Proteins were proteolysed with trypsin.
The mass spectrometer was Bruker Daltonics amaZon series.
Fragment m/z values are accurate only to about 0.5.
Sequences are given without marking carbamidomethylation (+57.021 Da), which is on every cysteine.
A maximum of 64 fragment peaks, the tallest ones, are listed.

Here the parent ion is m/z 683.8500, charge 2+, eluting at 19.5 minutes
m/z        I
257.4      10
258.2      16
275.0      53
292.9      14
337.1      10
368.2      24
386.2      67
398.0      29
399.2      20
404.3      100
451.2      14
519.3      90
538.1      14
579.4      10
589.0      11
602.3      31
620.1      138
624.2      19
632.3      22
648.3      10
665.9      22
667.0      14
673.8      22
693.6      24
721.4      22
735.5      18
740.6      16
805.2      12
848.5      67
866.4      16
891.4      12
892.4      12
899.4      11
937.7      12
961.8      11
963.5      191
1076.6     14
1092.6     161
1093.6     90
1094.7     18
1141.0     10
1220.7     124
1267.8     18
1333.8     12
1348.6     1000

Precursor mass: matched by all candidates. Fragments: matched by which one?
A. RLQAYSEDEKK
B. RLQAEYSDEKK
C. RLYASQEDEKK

RLQAYSEDEKK, choice A. Matched b and y ions per candidate: 12 for A, 8 for B and 8 for C.

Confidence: firm, 99%
Ion assignments:
ion	m/z
b8	963.5
b9	1092.6
b10	1220.7
y3	404.3
y4	519.3
b9 isotope	1093.6
b7	848.5
y3-H2O	386.2
y2	275.0
y6++	368.2
b5	632.3